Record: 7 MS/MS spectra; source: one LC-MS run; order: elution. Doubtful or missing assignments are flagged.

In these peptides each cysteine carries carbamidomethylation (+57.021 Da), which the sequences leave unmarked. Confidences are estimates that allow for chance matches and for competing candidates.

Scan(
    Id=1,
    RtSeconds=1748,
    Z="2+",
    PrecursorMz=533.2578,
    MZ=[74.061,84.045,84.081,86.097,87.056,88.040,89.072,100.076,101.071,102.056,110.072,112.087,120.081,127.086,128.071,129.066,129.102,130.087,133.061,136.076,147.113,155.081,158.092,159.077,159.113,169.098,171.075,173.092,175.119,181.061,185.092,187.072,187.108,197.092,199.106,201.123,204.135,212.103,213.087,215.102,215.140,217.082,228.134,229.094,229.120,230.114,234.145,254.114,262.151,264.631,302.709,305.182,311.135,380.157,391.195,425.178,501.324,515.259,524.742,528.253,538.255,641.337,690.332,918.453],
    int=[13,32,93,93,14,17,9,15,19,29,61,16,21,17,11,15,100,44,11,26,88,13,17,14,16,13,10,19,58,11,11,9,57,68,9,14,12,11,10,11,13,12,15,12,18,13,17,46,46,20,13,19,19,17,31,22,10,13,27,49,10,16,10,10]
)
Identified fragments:
175.119	y1+
262.151	y2+
391.195	y3+
528.253	y4+
641.337	y5+
197.092	b2+
254.114	b3+
311.135	b4+
425.178	b5+
158.092	y1-NH3+
169.098	a2+
524.742	prec-NH3++
229.094	int(GGN)
84.045	immonium E-H2O
86.097	immonium L/I
87.056	immonium N
102.056	immonium E
110.072	immonium H
112.087	immonium R-NH3
Assignment: VN[Ammonia-loss]GGNLHESR
Conf.: 75%
Other contenders: other [25%]

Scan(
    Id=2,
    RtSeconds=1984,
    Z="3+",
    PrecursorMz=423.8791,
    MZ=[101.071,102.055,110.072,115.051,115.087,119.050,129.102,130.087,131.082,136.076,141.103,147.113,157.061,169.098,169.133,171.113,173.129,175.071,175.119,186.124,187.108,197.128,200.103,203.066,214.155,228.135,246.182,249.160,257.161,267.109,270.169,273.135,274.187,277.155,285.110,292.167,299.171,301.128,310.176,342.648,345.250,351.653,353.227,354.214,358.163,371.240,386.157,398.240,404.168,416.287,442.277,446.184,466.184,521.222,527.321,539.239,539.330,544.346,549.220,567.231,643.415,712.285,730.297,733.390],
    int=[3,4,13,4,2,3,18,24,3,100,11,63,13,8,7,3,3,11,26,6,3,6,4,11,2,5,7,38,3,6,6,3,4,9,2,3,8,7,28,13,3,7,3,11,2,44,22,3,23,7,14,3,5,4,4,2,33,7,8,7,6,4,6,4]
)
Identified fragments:
175.119	y1+
274.187	y2+
371.240	y3+
186.124	y3++
442.277	y4+
539.330	y5+
270.169	y5++
267.109	b2+
404.168	b3+
567.231	b4+
730.297	b5+
257.161	y2-NH3+
353.227	y3-H2O+
354.214	y3-NH3+
386.157	b3-H2O+
549.220	b4-H2O+
712.285	b5-H2O+
102.055	a1+
539.239	a4+
141.103	int(PA-CO)
169.098	int(PA)
169.133	int(PV-CO)
197.128	int(PV)
273.135	int(HY-CO)
301.128	int(HY)
110.072	immonium H
136.076	immonium Y
Assignment: EHHYYPAPVR via the M+1 peak
Conf.: 99%
Other contenders: none in contention
Modifications: none | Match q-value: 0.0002

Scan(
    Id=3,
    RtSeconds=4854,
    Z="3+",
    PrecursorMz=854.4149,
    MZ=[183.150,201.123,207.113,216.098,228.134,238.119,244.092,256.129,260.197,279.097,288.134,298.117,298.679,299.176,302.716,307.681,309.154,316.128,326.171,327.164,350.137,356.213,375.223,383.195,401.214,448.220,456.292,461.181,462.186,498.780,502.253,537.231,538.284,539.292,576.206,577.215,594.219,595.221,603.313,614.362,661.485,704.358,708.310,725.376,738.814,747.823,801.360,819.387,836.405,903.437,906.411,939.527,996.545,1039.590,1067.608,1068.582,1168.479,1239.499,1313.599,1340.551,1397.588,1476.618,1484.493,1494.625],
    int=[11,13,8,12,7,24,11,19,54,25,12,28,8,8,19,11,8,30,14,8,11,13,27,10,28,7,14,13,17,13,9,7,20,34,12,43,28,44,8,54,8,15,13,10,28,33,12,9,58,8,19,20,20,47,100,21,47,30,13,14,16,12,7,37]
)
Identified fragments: none
Assignment: none found

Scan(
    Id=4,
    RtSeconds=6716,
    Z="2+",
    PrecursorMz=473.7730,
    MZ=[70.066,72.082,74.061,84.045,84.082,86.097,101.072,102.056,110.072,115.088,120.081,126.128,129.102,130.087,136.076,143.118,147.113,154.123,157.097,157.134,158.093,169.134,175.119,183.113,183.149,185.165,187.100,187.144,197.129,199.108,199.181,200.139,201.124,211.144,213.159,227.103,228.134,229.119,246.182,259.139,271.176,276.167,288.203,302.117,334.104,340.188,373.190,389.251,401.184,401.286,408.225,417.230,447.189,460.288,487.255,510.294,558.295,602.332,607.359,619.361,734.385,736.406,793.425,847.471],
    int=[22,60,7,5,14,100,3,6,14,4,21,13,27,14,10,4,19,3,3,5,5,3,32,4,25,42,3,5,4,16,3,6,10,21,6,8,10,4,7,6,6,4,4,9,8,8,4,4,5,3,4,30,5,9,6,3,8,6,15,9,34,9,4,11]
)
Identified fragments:
175.119	y1+
288.203	y2+
401.286	y3+
619.361	y4+
734.385	y5+
847.471	y6+
213.159	b2+
158.093	y1-NH3+
271.176	y2-NH3+
602.332	y4-NH3+
185.165	a2+
201.124	int(ID-CO)
229.119	int(ID)
334.104	int(DW[Dioxidation])
447.189	int(IDW[Dioxidation])
72.082	immonium V
86.097	immonium L/I
Assignment: VIDW[Dioxidation]IIR
Conf.: 60%
Other contenders: VLDW[Dioxidation]ILR [30%]
I/L variants: identical fragment masses.

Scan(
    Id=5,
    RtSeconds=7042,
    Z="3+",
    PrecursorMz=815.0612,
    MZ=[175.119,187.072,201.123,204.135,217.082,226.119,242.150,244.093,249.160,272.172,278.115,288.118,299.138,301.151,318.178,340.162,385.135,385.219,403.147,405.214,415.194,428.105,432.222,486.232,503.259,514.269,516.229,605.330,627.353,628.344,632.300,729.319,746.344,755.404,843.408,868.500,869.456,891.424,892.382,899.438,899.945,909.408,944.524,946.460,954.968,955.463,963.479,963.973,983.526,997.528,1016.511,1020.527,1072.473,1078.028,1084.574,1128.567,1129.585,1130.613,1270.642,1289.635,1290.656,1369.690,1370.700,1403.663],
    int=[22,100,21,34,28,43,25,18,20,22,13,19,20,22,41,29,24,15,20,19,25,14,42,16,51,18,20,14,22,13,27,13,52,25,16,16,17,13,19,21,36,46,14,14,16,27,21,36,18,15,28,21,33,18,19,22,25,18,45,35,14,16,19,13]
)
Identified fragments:
204.135	y2+
318.178	y3+
432.222	y4+
503.259	y5+
632.300	y6+
746.344	y7+
909.408	y8+
1072.473	y9+
899.438	y15++
963.479	y16++
187.072	b2+
288.118	b3+
403.147	b4+
516.229	b5+
1369.690	b12+
301.151	y3-NH3+
415.194	y4-NH3+
486.232	y5-NH3+
729.319	y7-NH3+
892.382	y8-NH3+
954.968	y16-NH3++
385.135	b4-H2O+
217.082	int(TD)
242.150	int(LQ)
244.093	int(NE)
278.115	int(YN)
385.219	int(RID)
899.945	y15++ 13C
955.463	y16-NH3++ 13C
963.973	y16++ 13C
1370.700	b12+ 13C
Assignment: GETDLQLERIDVYYNEANNGK via the M+2 peak
Conf.: 99%
Other contenders: none in contention
Modifications: none | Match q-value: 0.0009

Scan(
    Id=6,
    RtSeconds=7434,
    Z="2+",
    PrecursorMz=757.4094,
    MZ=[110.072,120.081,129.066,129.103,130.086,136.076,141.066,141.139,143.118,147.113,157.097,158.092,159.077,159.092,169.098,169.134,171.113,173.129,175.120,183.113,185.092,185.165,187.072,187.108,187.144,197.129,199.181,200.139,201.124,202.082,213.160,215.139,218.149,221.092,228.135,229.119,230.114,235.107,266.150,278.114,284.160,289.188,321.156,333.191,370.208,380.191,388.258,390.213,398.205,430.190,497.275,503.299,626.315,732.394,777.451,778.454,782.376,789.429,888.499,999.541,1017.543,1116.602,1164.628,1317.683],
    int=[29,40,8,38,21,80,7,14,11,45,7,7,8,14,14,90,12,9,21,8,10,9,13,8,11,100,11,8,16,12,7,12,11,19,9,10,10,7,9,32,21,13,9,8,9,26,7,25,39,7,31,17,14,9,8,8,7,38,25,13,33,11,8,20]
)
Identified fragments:
147.113	y1+
333.191	y2+
390.213	y3+
503.299	y4+
732.394	y6+
789.429	y7+
888.499	y8+
1017.543	y9+
1116.602	y10+
1317.683	y12+
197.129	b2+
284.160	b3+
398.205	b4+
497.275	b5+
626.315	b6+
129.103	y1-H2O+
130.086	y1-NH3+
999.541	y9-H2O+
266.150	b3-H2O+
380.191	b4-H2O+
169.134	a2+
370.208	a4+
141.066	int(AS-H2O)
143.118	int(LG-CO)
157.097	int(VG)
159.077	int(AS)
171.113	int(LG)
201.124	int(VE-CO)
202.082	int(SN)
229.119	int(VE)
230.114	int(TQ)
159.092	immonium W
Assignment: [Delta:H(2)C(2)]-VASNVEVGTQLGWK
Conf.: 90%
Other contenders: none in contention
Modifications: an acetaldehyde adduct on the N-terminus | Precursor error: +7.0 ppm | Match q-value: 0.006

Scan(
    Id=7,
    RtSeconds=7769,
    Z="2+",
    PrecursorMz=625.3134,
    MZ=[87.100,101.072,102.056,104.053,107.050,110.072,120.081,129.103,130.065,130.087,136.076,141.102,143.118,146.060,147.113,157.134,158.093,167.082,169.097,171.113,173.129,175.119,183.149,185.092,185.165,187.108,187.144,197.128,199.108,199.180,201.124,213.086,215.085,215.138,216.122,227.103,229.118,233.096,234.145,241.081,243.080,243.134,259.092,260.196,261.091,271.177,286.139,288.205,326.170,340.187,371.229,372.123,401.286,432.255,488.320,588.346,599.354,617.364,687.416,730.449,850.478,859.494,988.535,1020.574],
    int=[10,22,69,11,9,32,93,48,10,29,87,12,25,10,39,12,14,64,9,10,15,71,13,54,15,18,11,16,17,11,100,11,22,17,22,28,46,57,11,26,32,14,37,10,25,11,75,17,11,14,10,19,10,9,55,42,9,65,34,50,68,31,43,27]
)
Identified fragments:
175.119	y1+
288.205	y2+
401.286	y3+
488.320	y4+
617.364	y5+
730.449	y6+
859.494	y7+
988.535	y8+
261.091	b2+
158.093	y1-NH3+
271.177	y2-NH3+
599.354	y5-H2O+
243.080	b2-H2O+
372.123	b3-H2O+
102.056	a1+
233.096	a2+
104.053	immonium M
Assignment: EMEELESILR via the M+1 peak
Conf.: 99%
Other contenders: none in contention
Modifications: none | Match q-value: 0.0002

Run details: Species listed for the study: Caenorhabditis elegans and Homo sapiens. The proteins were cleaved with trypsin. Setup: Q Exactive HF, HCD.